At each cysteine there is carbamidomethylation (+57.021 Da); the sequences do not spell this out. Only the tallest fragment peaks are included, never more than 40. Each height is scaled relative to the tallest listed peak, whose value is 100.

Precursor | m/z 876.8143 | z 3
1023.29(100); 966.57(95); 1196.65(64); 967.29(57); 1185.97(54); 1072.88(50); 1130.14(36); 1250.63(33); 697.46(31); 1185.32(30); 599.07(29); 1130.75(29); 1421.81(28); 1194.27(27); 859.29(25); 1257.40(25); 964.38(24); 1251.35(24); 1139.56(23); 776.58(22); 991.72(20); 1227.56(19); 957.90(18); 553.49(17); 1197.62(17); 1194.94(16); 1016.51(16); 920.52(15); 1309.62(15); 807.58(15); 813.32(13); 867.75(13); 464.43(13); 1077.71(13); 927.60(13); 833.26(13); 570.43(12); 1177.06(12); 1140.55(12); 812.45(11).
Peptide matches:
1. KLQDVLPGIINQLGPDNMEHLKR	almost certain, 99%
Mods: none
Molecular formula: C115H194N34O34S
Precursor mass error: -0.3 ppm
Explained intensity: 63%
Bonds covered: 15 of 22
Explained peaks:
1023.29(100) = y_18^2+; 966.57(95) = y_17^2+; 1196.65(64) = y_10; 967.29(57) = none; 1185.97(54) = none; 1072.88(50) = y_19^2+; 1130.14(36) = y_20^2+; 1250.63(33) = y_22^2+; 697.46(31) = b_6; 1185.32(30) = y_21-H2O^2+; 599.07(29) = y_10^2+; 1130.75(29) = none; 1421.81(28) = none; 1194.27(27) = y_21^2+; 859.29(25) = none; 1257.40(25) = none; 964.38(24) = none; 1251.35(24) = none; 1139.56(23) = y_9; 776.58(22) = y_13^2+ or b_7-H2O; 991.72(20) = none; 1227.56(19) = b_22^2+; 957.90(18) = none; 553.49(17) = y_4; 1197.62(17) = y_10 isotope; 1194.94(16) = none; 1016.51(16) = none; 920.52(15) = none; 1309.62(15) = y_11; 807.58(15) = none; 813.32(13) = y_6; 867.75(13) = none; 464.43(13) = y_7^2+; 1077.71(13) = b_10; 927.60(13) = y_7; 833.26(13) = y_14^2+; 570.43(12) = y_9^2+; 1177.06(12) = none; 1140.55(12) = y_9 isotope; 812.45(11) = none.

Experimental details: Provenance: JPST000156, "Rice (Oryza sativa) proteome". The biological material was derived from Oryza sativa. Shotgun proteogenomics of undifferentiated cultured rice cells to build a proteome database that maps peptides to the rice genome and finds novel gene features. Tryptic digests were analysed unfractionated or after strong cation exchange or isoelectric focusing fractionation. Experimental condition: material: undifferentiated cultured cells; extract: tryptic digest. Digested with trypsin. Analysis was carried out on LTQ Orbitrap. Fragment m/z values are accurate only to about 0.5.